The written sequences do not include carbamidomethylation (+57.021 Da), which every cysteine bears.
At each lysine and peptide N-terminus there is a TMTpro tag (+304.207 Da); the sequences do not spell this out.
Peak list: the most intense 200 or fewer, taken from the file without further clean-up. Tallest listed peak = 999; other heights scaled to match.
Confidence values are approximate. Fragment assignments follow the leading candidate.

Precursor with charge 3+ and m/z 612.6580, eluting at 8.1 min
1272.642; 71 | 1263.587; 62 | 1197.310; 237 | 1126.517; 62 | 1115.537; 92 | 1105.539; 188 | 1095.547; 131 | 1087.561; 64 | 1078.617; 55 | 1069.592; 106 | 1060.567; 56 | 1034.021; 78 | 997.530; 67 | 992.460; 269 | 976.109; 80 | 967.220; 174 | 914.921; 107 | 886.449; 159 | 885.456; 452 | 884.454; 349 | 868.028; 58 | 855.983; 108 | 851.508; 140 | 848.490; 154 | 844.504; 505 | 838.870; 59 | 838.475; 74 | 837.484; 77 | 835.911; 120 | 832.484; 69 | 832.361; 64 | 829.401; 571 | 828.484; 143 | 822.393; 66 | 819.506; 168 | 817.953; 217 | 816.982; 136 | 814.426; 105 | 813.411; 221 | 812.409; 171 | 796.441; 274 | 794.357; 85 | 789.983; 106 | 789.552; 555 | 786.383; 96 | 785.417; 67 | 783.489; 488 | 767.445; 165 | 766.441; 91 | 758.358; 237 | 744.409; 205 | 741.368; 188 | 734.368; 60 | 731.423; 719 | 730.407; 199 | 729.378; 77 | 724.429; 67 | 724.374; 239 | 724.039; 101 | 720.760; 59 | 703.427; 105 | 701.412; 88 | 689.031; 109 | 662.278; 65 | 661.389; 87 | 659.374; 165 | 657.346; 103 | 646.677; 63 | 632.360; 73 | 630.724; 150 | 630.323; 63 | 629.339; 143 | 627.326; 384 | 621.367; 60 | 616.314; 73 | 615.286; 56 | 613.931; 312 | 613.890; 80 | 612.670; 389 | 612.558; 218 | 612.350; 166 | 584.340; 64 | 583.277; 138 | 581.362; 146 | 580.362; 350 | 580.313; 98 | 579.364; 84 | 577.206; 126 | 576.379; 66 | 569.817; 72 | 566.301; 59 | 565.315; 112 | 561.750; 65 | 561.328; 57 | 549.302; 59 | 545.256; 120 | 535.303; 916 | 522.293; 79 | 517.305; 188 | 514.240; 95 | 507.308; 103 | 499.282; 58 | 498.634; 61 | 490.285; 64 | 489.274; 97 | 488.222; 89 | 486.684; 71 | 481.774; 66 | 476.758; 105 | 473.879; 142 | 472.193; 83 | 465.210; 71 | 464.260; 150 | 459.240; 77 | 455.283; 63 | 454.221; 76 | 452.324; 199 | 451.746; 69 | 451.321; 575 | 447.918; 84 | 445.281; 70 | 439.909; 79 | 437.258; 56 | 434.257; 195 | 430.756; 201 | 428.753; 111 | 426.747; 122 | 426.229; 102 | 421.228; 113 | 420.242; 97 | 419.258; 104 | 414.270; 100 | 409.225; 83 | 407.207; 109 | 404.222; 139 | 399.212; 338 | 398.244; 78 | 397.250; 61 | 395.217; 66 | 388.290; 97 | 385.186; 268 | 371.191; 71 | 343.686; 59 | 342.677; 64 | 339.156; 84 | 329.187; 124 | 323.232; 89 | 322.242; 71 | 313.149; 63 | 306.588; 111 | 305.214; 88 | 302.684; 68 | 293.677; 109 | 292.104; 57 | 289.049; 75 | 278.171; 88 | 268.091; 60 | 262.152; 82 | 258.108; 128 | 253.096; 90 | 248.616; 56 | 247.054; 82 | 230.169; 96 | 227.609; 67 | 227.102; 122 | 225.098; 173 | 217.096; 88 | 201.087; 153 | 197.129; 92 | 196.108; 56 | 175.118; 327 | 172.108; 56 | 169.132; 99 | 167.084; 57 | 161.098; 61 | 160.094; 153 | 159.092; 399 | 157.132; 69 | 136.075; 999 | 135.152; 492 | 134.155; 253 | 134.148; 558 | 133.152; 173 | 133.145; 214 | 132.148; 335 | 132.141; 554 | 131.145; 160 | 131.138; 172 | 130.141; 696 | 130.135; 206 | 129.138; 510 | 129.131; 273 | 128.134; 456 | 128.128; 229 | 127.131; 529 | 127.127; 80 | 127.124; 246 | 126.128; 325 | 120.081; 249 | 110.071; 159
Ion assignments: y1 +R = 175.118; y2 +S = 262.152; y3 +H = 399.212; y4 +D = 514.240; y5 +L = 627.326; y6 +M = 758.358; y7 +A = 829.401; y8 +Y = 992.460; y9 +L = 1105.539; b1 +Q[+0.9840] = 434.257; b2 +T = 535.303; b3 +P = 632.360; b4 +V = 731.423; b5 +L = 844.504; b7 +YA = 1078.617; y4-18^2 = 248.616; y8-17^2 = 488.222; a2 = 507.308; a4 = 703.427; Imm-H = 110.071; Imm-Y = 136.075; cleaved tag = 305.214; reporter = 126.128; reporter = 127.124; reporter = 127.127; reporter = 127.131; reporter = 128.128; reporter = 128.134; reporter = 129.131; reporter = 129.138; reporter = 130.135; reporter = 130.141; reporter = 131.138; reporter = 131.145; reporter = 132.141; reporter = 132.148; reporter = 133.145; reporter = 133.152; reporter = 134.148; reporter = 134.155; reporter = 135.152
Match: Q[+0.9840]TPVLYAMLDHSR (prob. 0.99)
PTMs: deamidation on Q1; Chemical formula: C75[13C]7H131N19[15N]2O24S; Theoretical neutral mass: 1834.9572 Da; Precursor mass error: -2.7 ppm; Intensity explained: 40%; Cleavages seen: 12 of 12; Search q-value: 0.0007; Protein match: Myelin protein P0 (MPZ, P25189); Position in protein: 215-227; Precursor neutral mass: 1834.952 Da; Order not fixed by the main ion series: none

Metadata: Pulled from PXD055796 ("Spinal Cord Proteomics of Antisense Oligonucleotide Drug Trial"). The origin of the sample is Homo sapiens. The sample: run type: fraction series; material: spinal cord tissue; extract: high-pH reversed-phase peptide fraction; fraction: 86. Protease: trypsin. MS instrument: Orbitrap Astral | fragmentation: HCD.